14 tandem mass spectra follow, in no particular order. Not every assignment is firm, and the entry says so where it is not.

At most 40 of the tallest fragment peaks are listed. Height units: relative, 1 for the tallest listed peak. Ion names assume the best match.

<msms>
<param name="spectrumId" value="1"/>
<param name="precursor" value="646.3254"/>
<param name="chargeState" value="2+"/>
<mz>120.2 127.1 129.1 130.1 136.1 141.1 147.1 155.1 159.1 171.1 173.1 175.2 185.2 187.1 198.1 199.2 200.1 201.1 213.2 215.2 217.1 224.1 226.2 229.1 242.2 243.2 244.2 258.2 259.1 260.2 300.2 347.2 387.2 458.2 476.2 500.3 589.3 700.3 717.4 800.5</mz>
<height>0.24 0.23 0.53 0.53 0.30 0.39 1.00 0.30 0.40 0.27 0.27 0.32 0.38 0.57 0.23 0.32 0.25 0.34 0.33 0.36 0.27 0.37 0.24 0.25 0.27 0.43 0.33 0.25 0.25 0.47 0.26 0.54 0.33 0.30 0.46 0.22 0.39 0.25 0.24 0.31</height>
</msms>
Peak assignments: y1 = 147.1 | y2 = 260.2 | y3 = 347.2 | y4 = 476.2 | y5 = 589.3 | y1-H2O = 129.1 | y2-H2O = 242.2 | y4-H2O = 458.2 | b2-H3PO4 = 199.2
Candidate: S(+79.97)ERHLLESIK [secure, 99%]
Cleavages seen: 5 of 9
Precursor neutral mass: 1290.636 Da

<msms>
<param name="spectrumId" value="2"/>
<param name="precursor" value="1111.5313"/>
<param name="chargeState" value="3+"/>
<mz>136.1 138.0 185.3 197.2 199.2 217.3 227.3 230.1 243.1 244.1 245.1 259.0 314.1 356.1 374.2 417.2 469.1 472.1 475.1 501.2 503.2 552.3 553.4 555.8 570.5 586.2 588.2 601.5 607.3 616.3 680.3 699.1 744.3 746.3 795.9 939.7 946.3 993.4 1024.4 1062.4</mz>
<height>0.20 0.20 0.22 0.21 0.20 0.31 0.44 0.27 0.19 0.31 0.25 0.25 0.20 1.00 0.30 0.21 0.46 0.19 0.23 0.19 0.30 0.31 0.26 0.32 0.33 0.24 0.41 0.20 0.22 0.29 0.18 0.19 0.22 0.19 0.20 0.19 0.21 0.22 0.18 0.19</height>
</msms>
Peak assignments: no ion series assigned
Candidate: no confident match
Precursor neutral mass: 3331.572 Da

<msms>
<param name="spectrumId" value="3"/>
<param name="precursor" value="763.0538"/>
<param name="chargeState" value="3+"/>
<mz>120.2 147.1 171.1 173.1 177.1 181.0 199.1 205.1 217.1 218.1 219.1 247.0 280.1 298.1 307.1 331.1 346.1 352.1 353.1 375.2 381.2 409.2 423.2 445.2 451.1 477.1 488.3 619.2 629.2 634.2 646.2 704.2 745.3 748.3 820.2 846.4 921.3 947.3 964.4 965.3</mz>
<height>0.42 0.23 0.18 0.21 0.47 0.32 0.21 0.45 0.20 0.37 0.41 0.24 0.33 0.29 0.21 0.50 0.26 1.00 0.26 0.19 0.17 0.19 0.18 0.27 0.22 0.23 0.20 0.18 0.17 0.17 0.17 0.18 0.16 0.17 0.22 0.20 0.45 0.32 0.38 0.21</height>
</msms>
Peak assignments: no ion series assigned
Candidate: not identified
Precursor neutral mass: 2286.140 Da

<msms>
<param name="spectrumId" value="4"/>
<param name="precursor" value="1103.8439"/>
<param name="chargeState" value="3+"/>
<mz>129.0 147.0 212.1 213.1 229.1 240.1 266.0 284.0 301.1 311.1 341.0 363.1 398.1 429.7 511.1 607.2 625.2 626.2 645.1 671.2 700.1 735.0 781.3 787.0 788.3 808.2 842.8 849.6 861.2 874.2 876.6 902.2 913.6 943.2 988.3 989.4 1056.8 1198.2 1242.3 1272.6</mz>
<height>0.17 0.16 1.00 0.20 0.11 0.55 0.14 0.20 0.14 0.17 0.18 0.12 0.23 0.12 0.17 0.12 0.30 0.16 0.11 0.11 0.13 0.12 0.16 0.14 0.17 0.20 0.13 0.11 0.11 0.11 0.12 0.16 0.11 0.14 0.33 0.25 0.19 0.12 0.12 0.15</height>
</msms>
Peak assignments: no ion series assigned
Candidate: no peptide assigned
Precursor neutral mass: 3308.510 Da

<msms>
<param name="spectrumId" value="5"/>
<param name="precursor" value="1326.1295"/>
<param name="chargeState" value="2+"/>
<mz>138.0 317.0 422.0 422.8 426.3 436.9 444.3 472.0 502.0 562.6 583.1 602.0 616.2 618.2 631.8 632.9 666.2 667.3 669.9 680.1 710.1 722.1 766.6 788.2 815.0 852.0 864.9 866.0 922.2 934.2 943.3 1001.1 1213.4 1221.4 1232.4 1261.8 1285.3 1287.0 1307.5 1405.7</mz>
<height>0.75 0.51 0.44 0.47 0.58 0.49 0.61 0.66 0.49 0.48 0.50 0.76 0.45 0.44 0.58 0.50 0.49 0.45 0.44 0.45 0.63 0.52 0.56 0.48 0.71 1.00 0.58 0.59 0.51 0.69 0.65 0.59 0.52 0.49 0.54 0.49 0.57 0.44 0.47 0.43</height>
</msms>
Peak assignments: no ion series assigned
Candidate: no reliable match
Precursor neutral mass: 2650.244 Da

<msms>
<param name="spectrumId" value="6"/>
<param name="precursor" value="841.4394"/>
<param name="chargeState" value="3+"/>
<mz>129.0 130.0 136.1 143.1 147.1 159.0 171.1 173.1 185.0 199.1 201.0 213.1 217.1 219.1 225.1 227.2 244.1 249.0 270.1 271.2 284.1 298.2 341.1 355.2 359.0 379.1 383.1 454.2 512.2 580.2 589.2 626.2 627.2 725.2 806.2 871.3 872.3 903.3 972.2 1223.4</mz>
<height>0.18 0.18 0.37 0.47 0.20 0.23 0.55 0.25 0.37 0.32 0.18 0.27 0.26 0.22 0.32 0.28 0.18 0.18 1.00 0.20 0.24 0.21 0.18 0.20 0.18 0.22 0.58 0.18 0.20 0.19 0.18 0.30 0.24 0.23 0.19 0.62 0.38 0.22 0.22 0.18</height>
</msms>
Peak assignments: no ion series assigned
Candidate: unidentified
Precursor neutral mass: 2521.296 Da

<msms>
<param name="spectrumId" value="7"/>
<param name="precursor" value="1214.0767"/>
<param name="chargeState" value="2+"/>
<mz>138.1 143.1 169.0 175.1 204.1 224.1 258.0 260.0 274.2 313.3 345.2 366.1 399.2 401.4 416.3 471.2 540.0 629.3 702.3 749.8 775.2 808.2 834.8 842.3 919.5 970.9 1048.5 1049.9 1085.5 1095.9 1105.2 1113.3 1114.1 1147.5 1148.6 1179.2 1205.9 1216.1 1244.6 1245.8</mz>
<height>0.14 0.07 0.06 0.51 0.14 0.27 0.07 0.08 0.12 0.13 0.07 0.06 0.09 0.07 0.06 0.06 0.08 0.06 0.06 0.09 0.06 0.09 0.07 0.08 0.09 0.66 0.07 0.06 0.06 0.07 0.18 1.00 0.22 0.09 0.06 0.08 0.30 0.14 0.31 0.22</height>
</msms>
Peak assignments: no ion series assigned
Candidate: no peptide assigned
Precursor neutral mass: 2426.139 Da

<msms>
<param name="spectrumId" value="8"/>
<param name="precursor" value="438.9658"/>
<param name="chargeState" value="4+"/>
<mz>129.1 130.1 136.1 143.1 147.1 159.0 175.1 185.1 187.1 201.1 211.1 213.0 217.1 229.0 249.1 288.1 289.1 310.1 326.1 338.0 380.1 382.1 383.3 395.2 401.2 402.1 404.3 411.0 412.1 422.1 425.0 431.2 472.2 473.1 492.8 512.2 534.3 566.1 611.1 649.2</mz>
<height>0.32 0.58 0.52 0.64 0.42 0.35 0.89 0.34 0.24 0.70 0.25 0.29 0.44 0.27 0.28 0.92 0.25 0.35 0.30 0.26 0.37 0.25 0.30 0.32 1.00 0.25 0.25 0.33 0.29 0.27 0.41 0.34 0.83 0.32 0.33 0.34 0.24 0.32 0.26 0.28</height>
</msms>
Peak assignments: no ion series assigned
Candidate: unknown
Precursor neutral mass: 1751.834 Da

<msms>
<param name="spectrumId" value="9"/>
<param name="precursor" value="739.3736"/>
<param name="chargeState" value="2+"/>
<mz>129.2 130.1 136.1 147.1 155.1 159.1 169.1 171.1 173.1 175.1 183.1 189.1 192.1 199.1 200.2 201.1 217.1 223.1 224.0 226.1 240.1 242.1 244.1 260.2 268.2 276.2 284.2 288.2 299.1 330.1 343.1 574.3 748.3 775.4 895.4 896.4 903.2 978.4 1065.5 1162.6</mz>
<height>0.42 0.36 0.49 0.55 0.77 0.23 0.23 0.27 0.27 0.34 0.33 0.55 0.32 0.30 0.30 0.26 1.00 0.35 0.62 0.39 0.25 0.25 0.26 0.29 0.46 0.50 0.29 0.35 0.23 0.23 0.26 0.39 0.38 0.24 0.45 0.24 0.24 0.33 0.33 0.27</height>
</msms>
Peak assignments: no ion series assigned
Candidate: none found
Precursor neutral mass: 1476.733 Da

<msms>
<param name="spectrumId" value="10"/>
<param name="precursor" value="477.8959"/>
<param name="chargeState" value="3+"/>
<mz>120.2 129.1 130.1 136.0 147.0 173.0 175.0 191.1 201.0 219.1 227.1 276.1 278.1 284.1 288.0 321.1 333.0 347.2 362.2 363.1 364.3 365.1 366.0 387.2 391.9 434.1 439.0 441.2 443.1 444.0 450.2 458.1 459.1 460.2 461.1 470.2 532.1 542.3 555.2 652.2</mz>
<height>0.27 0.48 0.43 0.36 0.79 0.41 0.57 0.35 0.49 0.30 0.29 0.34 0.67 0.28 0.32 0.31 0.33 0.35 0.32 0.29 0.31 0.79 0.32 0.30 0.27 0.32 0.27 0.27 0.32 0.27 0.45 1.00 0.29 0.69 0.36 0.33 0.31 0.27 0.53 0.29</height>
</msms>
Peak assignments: no ion series assigned
Candidate: unknown
Precursor neutral mass: 1430.666 Da

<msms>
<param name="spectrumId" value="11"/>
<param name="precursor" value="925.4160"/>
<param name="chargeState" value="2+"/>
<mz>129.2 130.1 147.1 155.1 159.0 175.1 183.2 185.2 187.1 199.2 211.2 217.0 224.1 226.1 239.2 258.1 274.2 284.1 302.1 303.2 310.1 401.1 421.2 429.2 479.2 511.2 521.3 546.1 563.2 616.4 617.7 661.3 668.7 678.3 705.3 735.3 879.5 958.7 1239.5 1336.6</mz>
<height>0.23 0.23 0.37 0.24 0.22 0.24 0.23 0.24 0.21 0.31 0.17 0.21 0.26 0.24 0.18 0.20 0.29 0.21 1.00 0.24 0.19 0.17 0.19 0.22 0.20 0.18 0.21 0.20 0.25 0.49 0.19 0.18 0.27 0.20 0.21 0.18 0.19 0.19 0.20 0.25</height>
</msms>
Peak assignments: no ion series assigned
Candidate: unknown
Precursor neutral mass: 1848.817 Da

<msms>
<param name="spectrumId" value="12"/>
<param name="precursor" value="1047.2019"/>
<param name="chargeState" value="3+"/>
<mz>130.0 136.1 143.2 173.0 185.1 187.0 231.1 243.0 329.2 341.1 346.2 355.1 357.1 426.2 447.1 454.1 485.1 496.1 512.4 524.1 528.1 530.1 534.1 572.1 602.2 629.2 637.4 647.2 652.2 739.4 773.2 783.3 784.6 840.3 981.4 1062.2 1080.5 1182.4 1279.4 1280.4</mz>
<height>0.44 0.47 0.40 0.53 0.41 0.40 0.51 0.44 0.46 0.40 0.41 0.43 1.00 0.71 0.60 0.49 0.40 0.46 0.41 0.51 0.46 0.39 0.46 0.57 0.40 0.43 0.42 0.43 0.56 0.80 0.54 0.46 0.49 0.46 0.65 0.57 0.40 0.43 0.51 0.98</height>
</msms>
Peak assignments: no ion series assigned
Candidate: not identified
Precursor neutral mass: 3138.584 Da

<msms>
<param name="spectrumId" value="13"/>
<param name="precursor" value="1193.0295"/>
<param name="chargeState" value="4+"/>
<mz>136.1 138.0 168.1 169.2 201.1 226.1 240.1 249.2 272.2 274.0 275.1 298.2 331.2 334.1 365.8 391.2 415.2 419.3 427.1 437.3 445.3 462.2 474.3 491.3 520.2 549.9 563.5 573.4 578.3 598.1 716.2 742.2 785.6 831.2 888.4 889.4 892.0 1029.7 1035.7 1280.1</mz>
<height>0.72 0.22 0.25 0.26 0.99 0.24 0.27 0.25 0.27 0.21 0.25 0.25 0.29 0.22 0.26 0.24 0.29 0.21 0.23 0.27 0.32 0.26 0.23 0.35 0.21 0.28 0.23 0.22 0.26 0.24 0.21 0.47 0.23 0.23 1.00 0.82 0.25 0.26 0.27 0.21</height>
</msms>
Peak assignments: no ion series assigned
Candidate: no confident match
Precursor neutral mass: 4768.089 Da

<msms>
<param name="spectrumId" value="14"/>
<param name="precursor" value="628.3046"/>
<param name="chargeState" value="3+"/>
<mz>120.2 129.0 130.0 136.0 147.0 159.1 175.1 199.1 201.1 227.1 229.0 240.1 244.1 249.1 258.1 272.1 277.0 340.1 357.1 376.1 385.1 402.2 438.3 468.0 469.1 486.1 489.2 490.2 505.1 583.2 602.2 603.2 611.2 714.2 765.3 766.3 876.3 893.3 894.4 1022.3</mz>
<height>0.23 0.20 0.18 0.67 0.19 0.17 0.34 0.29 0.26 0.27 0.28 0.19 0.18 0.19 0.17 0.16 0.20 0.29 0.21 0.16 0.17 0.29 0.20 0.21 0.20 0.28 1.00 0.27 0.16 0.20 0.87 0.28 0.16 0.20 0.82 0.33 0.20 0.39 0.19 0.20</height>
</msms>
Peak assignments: y1 = 147.0 | y2 = 244.1 | y3 = 357.1 | y4 = 486.1 | y5 = 583.2 | y13^3 = 505.1 | b2 = 258.1 | y1-H2O = 129.0 | y2-NH3 = 227.1 | y3-NH3 = 340.1 | b2-H2O = 240.1 | b11-H3PO4^2 = 602.2
Candidate: QEIEHTGPLQS(+79.97)PELPK [favoured, 75%]; QEIEHT(+79.97)GPLQSPELPK [outside chance, 25%]
Precursor neutral mass: 1881.892 Da

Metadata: In terms of species, the sample is from Mus musculus. Tandem mass spectra were obtained on Orbitrap Fusion Lumos. Low-resolution MS/MS; allow 0.5 m/z on fragment masses.